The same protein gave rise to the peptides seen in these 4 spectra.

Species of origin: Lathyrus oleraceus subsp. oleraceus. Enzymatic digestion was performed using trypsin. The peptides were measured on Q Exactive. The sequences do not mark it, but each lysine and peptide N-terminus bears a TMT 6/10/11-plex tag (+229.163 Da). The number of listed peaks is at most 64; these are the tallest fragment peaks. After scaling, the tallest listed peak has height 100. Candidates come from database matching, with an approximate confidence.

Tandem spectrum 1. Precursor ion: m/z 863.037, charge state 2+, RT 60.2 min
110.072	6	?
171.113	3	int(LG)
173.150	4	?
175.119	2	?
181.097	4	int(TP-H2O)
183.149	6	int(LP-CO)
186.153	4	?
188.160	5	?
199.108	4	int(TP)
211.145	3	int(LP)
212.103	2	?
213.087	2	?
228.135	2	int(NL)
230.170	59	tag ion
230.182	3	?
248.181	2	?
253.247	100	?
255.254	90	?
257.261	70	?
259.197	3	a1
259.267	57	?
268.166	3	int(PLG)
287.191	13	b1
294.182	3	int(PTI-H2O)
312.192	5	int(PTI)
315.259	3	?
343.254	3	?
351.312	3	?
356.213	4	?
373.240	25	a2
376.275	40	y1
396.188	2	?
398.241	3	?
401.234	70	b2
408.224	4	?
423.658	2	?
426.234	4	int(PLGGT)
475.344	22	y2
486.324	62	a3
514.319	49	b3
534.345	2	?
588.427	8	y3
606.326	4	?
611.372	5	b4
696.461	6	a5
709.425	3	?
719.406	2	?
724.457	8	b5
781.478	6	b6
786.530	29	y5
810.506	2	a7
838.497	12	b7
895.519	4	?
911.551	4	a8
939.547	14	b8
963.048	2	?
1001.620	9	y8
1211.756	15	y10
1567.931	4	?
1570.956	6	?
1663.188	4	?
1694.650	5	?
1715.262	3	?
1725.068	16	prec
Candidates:
1) GNLPLGGTPTIVK, probability 0.99

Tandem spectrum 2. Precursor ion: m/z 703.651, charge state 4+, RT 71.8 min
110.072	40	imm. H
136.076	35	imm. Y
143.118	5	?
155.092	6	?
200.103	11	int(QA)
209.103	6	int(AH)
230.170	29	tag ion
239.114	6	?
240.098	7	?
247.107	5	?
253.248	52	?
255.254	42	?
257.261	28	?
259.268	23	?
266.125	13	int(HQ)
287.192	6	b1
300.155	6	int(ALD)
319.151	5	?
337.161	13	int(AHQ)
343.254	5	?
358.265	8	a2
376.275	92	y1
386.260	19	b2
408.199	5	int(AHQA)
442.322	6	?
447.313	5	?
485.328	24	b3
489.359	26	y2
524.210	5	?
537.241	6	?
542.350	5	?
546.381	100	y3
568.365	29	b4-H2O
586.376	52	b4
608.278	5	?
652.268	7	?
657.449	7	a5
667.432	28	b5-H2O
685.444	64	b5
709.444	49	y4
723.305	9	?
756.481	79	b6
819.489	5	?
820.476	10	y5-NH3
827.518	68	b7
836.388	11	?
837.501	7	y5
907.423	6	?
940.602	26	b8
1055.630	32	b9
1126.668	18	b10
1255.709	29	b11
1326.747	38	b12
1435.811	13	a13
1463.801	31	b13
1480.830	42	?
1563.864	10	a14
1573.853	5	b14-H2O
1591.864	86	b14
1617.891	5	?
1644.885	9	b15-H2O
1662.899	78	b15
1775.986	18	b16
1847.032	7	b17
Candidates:
1) GVVTVAALDAEAHQALAQQYGIK, probability 0.99

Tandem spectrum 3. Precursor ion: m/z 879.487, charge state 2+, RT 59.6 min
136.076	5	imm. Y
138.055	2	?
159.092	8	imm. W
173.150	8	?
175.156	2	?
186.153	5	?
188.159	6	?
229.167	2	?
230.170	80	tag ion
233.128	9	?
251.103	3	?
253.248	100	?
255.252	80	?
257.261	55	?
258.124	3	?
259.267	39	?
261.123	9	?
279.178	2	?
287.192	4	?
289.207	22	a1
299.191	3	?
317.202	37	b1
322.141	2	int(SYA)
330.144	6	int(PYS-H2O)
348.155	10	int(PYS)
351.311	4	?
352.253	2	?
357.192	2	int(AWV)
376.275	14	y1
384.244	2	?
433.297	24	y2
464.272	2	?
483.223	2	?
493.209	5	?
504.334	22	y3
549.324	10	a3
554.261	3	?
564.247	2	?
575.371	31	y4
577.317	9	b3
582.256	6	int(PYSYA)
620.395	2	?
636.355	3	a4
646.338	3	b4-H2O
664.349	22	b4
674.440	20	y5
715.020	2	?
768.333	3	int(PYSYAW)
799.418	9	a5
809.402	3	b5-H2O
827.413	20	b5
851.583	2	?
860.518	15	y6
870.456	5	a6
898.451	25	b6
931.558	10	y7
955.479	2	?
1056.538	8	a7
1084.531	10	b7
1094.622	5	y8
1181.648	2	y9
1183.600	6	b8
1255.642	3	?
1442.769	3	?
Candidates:
1) SPYSYAWVAAGK, probability 0.99

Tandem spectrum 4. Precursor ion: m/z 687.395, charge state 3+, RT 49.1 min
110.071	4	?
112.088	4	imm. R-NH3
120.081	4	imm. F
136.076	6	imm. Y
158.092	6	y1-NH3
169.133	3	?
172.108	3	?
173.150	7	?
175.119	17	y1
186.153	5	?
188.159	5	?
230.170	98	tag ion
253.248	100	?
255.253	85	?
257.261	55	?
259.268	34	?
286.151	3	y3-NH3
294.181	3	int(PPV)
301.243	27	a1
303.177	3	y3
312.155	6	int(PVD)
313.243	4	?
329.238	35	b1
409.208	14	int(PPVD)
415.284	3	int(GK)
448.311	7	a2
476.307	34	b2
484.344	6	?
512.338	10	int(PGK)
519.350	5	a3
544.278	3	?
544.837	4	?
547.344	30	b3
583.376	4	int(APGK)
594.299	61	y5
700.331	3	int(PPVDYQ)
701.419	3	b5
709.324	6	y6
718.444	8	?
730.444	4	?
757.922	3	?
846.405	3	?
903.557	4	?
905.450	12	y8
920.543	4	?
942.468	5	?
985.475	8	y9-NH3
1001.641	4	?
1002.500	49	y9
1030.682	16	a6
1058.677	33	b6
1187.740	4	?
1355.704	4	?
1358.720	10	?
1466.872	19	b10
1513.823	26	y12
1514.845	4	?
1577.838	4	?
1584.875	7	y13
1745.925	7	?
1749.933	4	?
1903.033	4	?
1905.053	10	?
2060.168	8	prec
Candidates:
1) VFAPGKPPVDYQGAR, probability 0.99

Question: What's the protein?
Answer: protein disulfide-isomerase (KIW84_020884, A0A9D4Y8K6, Pisum sativum).

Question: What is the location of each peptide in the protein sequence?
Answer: GVVTVAALDAEAHQALAQQYGIK (78-100), VFAPGKPPVDYQGAR (107-121), SPYSYAWVAAGK (326-337), GNLPLGGTPTIVK (390-402).

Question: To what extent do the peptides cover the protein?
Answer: 63 of its 435 residues (14%).